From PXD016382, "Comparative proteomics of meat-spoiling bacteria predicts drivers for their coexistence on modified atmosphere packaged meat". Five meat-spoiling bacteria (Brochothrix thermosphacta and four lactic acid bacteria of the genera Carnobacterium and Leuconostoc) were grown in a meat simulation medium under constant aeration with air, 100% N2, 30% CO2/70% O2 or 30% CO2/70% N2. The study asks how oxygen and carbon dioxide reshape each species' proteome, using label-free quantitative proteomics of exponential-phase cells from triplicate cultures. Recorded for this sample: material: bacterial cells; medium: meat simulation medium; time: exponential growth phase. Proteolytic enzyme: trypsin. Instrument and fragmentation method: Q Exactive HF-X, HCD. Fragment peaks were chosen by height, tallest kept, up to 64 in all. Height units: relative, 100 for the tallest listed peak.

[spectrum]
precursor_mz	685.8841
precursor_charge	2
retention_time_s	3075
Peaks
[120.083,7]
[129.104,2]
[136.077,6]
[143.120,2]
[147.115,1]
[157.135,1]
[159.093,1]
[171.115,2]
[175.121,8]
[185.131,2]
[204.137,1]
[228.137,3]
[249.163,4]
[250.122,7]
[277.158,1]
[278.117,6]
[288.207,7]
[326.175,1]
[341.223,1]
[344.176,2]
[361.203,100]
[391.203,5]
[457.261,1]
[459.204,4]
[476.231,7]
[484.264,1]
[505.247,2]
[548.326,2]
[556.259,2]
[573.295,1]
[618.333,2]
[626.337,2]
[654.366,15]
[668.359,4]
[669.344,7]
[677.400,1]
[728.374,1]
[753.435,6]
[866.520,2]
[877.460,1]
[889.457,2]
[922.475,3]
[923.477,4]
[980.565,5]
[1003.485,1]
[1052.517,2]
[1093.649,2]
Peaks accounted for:
175.121 y1
288.207 y2
654.366 y6
753.435 y7
866.520 y8
980.565 y9
1093.649 y10
278.117 b2
391.203 b3
505.247 b4
618.333 b5
250.122 a2
341.223 INI internal
136.077 imm(Y)
Call: NYINIVPPGDIR (0.99)
Elemental formula: C62H99N17O18; Cleavages seen: 7 of 11; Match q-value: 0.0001; Neutral mass: 1369.754 Da; Residues the ladder does not order: N1-Y2, P7-D10